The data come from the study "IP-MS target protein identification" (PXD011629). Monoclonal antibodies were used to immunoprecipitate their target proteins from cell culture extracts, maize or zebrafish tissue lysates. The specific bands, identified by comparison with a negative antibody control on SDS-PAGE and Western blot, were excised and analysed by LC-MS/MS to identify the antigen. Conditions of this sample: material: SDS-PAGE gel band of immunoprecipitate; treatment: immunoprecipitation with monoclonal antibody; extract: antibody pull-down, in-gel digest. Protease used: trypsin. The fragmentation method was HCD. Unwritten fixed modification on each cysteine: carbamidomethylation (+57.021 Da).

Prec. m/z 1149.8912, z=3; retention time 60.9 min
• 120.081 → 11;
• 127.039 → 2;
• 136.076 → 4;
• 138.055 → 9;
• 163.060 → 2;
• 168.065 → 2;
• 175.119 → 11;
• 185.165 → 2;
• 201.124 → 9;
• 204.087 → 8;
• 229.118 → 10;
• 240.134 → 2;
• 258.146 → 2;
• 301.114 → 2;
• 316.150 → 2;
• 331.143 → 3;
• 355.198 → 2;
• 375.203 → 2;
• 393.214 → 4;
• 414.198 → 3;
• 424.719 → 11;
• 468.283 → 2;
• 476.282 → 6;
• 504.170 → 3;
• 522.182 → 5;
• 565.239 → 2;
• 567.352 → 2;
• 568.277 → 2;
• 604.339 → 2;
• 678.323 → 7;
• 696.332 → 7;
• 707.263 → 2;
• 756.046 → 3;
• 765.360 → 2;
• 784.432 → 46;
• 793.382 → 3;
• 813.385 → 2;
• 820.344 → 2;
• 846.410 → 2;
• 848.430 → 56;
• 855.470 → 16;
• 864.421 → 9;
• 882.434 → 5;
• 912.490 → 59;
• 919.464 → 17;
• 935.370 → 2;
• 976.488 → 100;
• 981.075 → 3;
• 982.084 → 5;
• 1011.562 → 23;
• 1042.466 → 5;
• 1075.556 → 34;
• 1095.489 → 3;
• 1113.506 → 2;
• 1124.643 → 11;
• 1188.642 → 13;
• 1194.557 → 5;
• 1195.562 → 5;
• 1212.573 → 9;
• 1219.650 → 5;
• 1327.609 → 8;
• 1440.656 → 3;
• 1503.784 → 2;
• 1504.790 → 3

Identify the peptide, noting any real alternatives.
1) LGSYFGASVCAVDLNADGFSDLLVGAPM(+15.99)QSTIR (prob. 0.99)

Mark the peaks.
120.081 = immonium F | 136.076 = immonium Y | 175.119 = y1 | 201.124 = internal DL-CO | 229.118 = internal DL | 240.134 = b3-H2O | 258.146 = b3 | 301.114 = internal NAD | 316.150 = internal SDL | 331.143 = internal VCA | 414.198 = internal DLNA | 424.719 = y7++ | 476.282 = y4 | 568.277 = b5 | 604.339 = y5 | 678.323 = b7-H2O | 696.332 = b7 | 765.360 = b8-H2O | 784.432 = y7-CH4SO | 848.430 = y7 | 855.470 = y8-CH4SO | 864.421 = b9-H2O | 882.434 = b9 | 912.490 = y9-CH4SO | 919.464 = y8 | 976.488 = y9 | 1011.562 = y10-CH4SO | 1042.466 = b10 | 1075.556 = y10 | 1095.489 = b11-H2O | 1113.506 = b11 | 1124.643 = y11-CH4SO | 1188.642 = y11 | 1194.557 = b12-H2O | 1195.562 = b12-H2O 13C | 1212.573 = b12 | 1327.609 = b13 | 1503.784 = y14 | 1504.790 = y14 13C

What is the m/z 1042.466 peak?
The peak at m/z 1042.466 is assigned to b10, which represents the first 10 residues (LGSYFGASVC), charge 1+.

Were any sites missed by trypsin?
There are none.